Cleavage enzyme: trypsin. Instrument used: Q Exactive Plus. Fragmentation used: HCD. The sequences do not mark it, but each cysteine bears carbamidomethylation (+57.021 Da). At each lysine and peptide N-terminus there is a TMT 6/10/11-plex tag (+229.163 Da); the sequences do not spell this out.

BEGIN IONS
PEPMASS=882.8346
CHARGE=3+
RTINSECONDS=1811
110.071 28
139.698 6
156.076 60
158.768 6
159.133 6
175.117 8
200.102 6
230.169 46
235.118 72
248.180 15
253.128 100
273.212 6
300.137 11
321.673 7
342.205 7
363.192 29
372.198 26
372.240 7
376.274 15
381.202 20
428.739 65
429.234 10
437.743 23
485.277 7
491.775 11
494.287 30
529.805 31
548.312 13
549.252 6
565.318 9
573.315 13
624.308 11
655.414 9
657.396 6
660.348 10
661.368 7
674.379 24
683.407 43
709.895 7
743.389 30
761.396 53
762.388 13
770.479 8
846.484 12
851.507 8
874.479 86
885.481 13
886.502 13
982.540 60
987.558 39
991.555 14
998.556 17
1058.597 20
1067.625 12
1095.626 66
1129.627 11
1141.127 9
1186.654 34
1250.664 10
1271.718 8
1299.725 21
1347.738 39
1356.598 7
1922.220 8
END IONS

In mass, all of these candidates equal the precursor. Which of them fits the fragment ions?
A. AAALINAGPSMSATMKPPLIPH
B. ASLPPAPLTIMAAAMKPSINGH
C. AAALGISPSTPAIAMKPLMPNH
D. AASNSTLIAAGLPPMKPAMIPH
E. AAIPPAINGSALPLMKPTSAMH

D
Matches among the b and y ions: 6 for A, 2 for B, 2 for C, 15 for D and 2 for E.

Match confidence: firm
Assigned peaks:
156.08 y1
253.13 y2
1347.74 y10
674.38 y10^2
372.24 b2
573.32 b4
660.35 b5
761.40 b6
874.48 b7
987.56 b8
1058.60 b9
1129.63 b10
1186.65 b11
1299.73 b12
991.56 b16^2
1141.13 b19^2
235.12 y2-H2O
743.39 b6-H2O
273.21 a1
846.48 a7
200.10 internal AAG
300.14 internal PAM
657.40 internal MKPA
683.41 internal PPMK
885.48 internal PMKPAM
110.07 H immonium
230.17 whole tag